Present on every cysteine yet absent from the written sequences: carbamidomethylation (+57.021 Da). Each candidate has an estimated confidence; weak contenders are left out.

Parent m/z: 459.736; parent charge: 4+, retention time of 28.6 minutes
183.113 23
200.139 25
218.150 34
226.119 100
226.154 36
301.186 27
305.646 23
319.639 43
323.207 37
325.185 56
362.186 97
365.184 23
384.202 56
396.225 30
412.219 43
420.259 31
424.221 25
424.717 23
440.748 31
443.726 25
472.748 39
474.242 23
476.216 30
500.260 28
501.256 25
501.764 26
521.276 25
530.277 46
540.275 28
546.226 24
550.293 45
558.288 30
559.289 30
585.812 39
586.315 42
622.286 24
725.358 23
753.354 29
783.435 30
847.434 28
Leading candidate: unidentified

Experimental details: The peptides come from proteins digested with trypsin. Acquired on Q Exactive with HCD.